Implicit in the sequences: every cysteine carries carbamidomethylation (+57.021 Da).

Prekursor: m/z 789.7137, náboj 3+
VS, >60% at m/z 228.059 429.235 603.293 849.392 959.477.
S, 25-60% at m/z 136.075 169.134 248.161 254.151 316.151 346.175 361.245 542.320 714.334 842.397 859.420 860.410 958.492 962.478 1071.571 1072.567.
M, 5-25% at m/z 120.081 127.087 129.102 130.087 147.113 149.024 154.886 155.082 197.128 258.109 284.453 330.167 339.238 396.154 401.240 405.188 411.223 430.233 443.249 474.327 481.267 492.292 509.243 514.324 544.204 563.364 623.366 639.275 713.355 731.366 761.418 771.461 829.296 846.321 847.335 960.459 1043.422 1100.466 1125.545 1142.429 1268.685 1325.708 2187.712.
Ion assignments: y1-18 129.102, y1-17 130.087, y1 147.113, internal-PVG 254.151, b5 544.204, internal-PVGPVI 563.364, y6-18 713.355, y6-17 714.334, y6 731.366, y14^2+ 761.418, b8-17 829.296, y7-18 842.397, b8 846.321, y7 860.410, y8 959.477, y9 1072.567, y11 1268.685, y12 1325.708
Likeliest peptide: GNDQESSQPVGPVIVQ[+0.9840]QPTEEK
Certainty: 80%
Measured neutral mass: 2366.119 Da

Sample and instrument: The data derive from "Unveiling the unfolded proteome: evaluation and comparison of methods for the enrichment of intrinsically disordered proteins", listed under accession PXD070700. The specimen is from Homo sapiens. Conditions of this sample: strain: MDA-MB-231; material: cells; health: breast adenocarcinoma; medium: DMEM with 10% fetal bovine serum; extract: perchloric acid extraction (5%). Protein digestion was performed with trypsin. The peptide ions were fragmented by HCD; the mass spectrometer was Orbitrap Exploris 240.